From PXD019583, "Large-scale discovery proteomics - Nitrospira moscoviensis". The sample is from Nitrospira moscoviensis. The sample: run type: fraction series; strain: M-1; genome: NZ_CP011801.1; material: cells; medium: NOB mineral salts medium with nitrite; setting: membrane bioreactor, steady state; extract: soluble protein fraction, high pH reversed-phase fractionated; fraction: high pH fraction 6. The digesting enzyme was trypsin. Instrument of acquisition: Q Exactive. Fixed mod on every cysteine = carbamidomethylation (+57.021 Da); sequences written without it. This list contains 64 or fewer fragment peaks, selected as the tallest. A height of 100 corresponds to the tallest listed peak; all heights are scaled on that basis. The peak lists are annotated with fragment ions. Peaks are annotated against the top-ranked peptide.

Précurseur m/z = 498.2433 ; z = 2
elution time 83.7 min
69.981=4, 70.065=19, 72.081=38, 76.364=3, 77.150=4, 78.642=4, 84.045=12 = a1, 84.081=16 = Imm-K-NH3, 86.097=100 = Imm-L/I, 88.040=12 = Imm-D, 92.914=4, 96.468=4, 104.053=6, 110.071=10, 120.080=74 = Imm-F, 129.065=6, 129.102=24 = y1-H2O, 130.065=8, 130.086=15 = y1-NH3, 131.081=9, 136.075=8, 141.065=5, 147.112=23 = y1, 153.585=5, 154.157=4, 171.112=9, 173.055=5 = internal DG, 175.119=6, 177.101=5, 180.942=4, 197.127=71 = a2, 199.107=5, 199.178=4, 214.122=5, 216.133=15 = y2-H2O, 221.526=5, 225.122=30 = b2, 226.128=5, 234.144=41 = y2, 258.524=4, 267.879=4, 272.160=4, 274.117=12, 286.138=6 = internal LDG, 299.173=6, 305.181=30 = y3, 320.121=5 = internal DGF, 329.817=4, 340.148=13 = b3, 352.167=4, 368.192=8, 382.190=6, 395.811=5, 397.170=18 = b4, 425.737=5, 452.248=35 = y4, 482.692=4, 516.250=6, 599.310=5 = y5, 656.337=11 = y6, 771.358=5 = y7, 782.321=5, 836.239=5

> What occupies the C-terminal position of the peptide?
Lysine, written K.

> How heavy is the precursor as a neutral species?
By the relation M = (m/z − 1.00728) × 2, M is 994.472 Da.

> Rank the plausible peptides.
[Gln->pyro-Glu]-QLDGFFASK
Confidence: 0.99
Runners-up: none close

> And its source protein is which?
AmmeMemoRadiSam system protein B (NITMOv2_3296, A0A0K2GFQ7), residues 137 to 145.